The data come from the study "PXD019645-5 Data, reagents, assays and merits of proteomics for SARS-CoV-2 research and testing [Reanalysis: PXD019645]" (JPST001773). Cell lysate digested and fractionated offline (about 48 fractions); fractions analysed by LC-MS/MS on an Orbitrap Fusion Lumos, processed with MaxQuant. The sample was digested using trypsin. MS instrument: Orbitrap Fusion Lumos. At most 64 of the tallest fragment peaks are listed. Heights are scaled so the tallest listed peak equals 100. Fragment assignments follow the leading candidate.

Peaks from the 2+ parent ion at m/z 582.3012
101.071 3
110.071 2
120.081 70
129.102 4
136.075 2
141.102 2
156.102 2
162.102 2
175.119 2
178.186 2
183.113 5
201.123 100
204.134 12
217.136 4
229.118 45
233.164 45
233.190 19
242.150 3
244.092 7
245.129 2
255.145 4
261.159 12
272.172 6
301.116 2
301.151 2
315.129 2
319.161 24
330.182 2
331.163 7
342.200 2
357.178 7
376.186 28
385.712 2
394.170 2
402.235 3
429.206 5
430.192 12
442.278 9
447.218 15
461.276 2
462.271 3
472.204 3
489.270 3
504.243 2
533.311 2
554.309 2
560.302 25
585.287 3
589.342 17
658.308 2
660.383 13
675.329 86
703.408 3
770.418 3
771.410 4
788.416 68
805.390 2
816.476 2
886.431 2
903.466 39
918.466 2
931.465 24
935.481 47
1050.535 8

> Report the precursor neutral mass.
1162.588 Da, where the mass equals 2 times (m/z − 1.00728).

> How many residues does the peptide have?
A total of 10 residues.

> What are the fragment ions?
- y2, 204.134
- y3, 319.161
- y4, 447.218
- y5, 560.302
- y6, 675.329
- y7, 788.416
- y8, 935.481
- b2, 229.118
- b3, 376.186
- b4, 489.270
- y1-H2O, 129.102
- y3-H2O, 301.151
- y4-H2O, 429.206
- y4-NH3, 430.192
- y6-NH3, 658.308
- a2, 201.123
- a4, 461.276
- int(LF-CO), 233.164
- int(IQ), 242.150
- int(QD), 244.092
- int(LF), 261.159
- int(QDG), 301.116
- int(IDI), 342.200
- int(DIQ), 357.178
- int(DIQD), 472.204
- Q immonium, 101.071
- F immonium, 120.081

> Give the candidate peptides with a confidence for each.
{"DLFIDIQDGK": "99%"}